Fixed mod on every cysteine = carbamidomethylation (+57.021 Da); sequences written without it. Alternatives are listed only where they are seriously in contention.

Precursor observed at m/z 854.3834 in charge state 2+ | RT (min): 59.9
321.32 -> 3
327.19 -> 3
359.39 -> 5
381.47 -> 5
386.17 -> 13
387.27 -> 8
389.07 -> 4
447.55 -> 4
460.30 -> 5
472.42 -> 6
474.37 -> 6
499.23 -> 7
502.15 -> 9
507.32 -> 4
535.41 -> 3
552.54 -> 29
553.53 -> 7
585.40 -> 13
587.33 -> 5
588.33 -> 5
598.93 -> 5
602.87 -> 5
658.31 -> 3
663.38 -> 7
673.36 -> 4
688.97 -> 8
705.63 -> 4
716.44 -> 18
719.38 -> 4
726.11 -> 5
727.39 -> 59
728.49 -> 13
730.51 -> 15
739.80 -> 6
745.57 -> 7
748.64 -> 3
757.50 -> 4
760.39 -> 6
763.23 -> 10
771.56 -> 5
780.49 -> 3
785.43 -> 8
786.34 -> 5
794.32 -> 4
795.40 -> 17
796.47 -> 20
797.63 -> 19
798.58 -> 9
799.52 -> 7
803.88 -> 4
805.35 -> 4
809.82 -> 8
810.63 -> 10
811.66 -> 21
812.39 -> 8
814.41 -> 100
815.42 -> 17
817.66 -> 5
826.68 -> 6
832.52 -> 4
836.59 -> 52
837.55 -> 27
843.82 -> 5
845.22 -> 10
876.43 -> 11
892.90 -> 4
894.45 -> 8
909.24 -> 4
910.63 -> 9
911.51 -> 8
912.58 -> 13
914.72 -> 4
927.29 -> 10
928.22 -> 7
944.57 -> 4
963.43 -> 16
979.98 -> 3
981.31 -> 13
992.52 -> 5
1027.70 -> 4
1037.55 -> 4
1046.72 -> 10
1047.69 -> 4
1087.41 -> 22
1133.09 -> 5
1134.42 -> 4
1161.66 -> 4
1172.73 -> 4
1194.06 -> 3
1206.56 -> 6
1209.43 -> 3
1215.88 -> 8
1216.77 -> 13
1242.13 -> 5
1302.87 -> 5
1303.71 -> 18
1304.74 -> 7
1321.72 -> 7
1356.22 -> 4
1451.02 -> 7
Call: EFGASECISPQDFSK(+6), probability 99%
Modifications: a heavy SILAC label on K15
Formula: C67[13C]6H108N18O27S
Mass error: -1.8 ppm
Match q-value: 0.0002
Source protein: Alcohol dehydrogenase class-3 (Adh5, P28474)
Position in protein: 234-248
Species: Mus musculus
Measured neutral mass: 1706.752 Da
Stretches of unproven order: E1-F2, G3-A4, P10-Q11, F13-K15
Assignments: y4 502.15, y13++ 716.44, y6 727.39, y6 isotope 728.49, b7-H2O 763.23, y7-H2O 796.47, y7 814.41, y7 isotope 815.42, precursor-H2O++ 845.22, b8-H2O 876.43, b8 894.45, y8 927.29, y8 isotope 928.22, b9-H2O 963.43, b9 981.31, y9 1087.41, b11 1206.56, y10 1216.77, y11 1303.71, y11 isotope 1304.74, b12 1321.72

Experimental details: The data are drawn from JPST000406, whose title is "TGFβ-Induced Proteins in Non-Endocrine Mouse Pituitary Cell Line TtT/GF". Organism(s): Mus musculus. Sample conditions: strain: TtT/GF; material: cultured cells; silac mix: vehicle (light) and TGFβ (heavy); fraction: fraction 2. Enzyme used for proteolysis: trypsin. The measurements were made on LTQ Orbitrap. Low-resolution MS/MS; allow 0.5 m/z on fragment masses.